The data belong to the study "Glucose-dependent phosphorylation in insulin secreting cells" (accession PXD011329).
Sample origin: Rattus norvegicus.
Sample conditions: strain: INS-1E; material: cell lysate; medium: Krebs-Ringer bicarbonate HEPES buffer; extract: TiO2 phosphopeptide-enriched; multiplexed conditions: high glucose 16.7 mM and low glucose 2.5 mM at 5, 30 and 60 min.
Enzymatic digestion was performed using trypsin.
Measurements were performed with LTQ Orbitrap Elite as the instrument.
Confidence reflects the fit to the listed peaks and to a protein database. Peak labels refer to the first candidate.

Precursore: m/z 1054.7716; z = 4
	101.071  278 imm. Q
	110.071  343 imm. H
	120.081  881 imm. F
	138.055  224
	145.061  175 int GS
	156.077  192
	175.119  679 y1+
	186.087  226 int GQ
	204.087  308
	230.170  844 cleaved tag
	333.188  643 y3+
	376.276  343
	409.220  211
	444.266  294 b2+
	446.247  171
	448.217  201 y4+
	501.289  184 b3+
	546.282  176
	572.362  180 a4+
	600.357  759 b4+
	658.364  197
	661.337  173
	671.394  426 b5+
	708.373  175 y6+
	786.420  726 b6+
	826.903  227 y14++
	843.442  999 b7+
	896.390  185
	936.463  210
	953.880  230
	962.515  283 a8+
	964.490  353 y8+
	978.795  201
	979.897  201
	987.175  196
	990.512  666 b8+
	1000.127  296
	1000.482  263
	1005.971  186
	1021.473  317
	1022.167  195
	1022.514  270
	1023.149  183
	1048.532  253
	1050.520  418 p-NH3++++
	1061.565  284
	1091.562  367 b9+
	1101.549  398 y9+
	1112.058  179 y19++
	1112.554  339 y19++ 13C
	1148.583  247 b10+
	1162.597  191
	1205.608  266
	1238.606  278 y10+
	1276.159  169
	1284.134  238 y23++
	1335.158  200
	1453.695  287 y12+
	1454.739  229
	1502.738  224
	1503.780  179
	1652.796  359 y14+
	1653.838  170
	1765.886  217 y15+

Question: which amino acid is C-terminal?
That is arginine (R).

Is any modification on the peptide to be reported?
Yep: a TMT 6/10/11-plex tag on the N-terminus.

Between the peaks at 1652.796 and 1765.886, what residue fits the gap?
The gap amounts to 113.090; the matching residue is leucine or isoleucine (L/I) at residue mass 113.084.

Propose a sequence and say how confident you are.
[TMT6plex]-VDGVADGFTGSGQQTGTSVEQTVIAQSQHHQQFLDASR
Chance of being right: 99%

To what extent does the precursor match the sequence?
Theory gives m/z 1054.7678; the error is then +3.6 ppm.

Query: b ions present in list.
b2, b3, b4, b5, b6, b7, b8, b9 and b10.

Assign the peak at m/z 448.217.
mz=448.217; ion=y4+; description=the last 4 residues (DASR), charge 1+